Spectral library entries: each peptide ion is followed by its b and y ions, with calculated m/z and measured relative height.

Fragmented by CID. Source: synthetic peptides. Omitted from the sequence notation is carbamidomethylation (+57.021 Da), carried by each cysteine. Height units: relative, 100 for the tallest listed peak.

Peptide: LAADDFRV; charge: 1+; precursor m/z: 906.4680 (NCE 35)
274.187; 2 (y2)
421.256; 100 (y3)
486.219; 2 (b5)
536.283; 42 (y4)
633.288; 3 (b6)
651.310; 3 (y5)
722.347; 3 (y6)
789.389; 24 (b7)
793.384; 2 (y7)

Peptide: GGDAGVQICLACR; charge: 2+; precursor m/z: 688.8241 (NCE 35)
230.077; 2 (b3)
301.114; 5 (b4)
335.150; 19 (y2)
358.136; 5 (b5)
406.187; 24 (y3)
457.204; 22 (b6)
460.726; 7 (y7++)
519.271; 20 (y4)
538.771; 1 (y9++)
574.289; 11 (y10++)
585.263; 18 (b7)
631.803; 10 (y11++)
660.313; 5 (y12++)
679.301; 100 (y5)
698.347; 13 (b8)
792.385; 48 (y6)
858.377; 12 (b9)
920.444; 90 (y7)
971.461; 19 (b10)
1019.513; 13 (y8)
1042.499; 20 (b11)
1076.534; 22 (y9)
1202.529; 7 (b12)

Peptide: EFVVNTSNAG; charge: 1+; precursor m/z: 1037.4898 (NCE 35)
449.199; 2 (y5)
563.242; 14 (y6)
589.298; 4 (b5)
662.310; 12 (y7)
690.346; 5 (b6)
761.379; 6 (y8)
777.378; 10 (b7)
891.421; 14 (b8)
908.447; 2 (y9)
962.458; 100 (b9)

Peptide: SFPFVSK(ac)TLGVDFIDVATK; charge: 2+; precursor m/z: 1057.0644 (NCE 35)
319.198; 2 (y3)
418.266; 1 (y4)
479.229; 2 (b4)
504.274; 3 (y9++)
525.287; 1 (b9++)
533.293; 9 (y5)
578.297; 7 (b5)
589.327; 1 (y11++)
603.332; 2 (b11++)
646.377; 6 (y6)
665.329; 4 (b6)
734.380; 2 (b13++)
790.922; 3 (b14++)
793.445; 6 (y7)
817.954; 6 (y15++)
835.435; 5 (b7)
891.488; 3 (y16++)
897.969; 6 (b16++)
908.472; 42 (y8)
933.488; 1 (b17++)
936.483; 12 (b8)
940.014; 100 (y17++)
984.012; 3 (b18++)
1007.541; 12 (y9)
1013.548; 27 (y18++)
1049.567; 7 (b9)
1064.562; 23 (y10)
1106.588; 3 (b10)
1177.646; 14 (y11)
1205.656; 8 (b11)
1278.694; 23 (y12)
1320.683; 4 (b12)
1448.800; 8 (y13)
1467.752; 3 (b13)
1535.832; 17 (y14)
1580.836; 2 (b14)
1634.900; 5 (y15)
1695.863; 4 (b15)
1781.968; 1 (y16)
1794.931; 5 (b16)
1865.968; 3 (b17)
1967.016; 3 (b18)

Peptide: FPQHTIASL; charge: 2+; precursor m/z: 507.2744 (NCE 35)
219.134; 59 (y2)
245.128; 6 (b2)
290.171; 21 (y3)
362.692; 7 (b6++)
373.187; 4 (b3)
385.214; 5 (y7++)
398.211; 22 (b7++)
403.255; 5 (y4)
433.740; 38 (y8++)
441.727; 94 (b8++)
611.294; 11 (b5)
641.362; 3 (y6)
724.378; 59 (b6)
769.420; 12 (y7)
795.415; 100 (b7)
866.473; 4 (y8)
882.447; 27 (b8)

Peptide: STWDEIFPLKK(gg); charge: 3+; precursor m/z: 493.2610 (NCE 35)
189.087; 12 (b2)
261.156; 3 (y1)
300.197; 64 (y4++)
373.732; 40 (y5++)
375.166; 4 (b3)
389.251; 3 (y2)
502.335; 5 (y3)
552.308; 14 (y8++)
599.388; 72 (y4)
609.314; 1 (b10++)
619.236; 6 (b5)
645.348; 100 (y9++)
695.872; 11 (y10++)
732.320; 32 (b6)
746.456; 11 (y5)
859.540; 1 (y6)
879.388; 6 (b7)